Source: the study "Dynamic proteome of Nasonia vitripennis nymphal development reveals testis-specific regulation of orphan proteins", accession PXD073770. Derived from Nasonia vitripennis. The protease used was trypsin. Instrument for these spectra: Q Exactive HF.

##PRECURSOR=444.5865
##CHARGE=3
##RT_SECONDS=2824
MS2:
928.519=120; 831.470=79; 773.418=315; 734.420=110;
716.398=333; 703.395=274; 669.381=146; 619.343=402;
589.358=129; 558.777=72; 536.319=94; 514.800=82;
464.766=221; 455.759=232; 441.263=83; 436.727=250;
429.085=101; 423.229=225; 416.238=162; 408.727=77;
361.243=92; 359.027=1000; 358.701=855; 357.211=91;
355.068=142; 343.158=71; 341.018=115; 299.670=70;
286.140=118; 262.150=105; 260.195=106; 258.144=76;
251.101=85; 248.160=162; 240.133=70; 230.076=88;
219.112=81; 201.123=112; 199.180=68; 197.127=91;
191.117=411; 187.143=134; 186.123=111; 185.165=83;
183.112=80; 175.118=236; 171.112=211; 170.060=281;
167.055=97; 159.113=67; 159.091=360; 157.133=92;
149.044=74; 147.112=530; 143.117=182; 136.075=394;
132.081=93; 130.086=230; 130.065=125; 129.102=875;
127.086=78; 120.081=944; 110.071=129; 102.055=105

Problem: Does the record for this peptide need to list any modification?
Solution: Modifications to report: none.

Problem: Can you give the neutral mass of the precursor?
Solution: The m/z less the proton mass (1.00728), all multiplied by 3, is 1330.738 Da.

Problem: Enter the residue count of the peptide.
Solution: It contains 12 residues.

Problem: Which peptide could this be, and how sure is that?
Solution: {"AFGKPPPTITFR": "almost certain"}

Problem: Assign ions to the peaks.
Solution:
175.12,y1 +R
423.23,y3 +TF
536.32,y4 +I
734.42,y6 +PT
831.47,y7 +P
416.24,y7++
928.52,y8 +P
464.77,y8++
219.11,b2 +AF
299.67,b6++
716.40,y6-H2O
358.70,y6-H2O++
455.76,y8-H2O++
191.12,a2
120.08,imm F

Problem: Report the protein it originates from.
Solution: Fasciclin-2 (A0A7M7TBK5), residues 383 to 394; it is shared, with other genes numbering 10.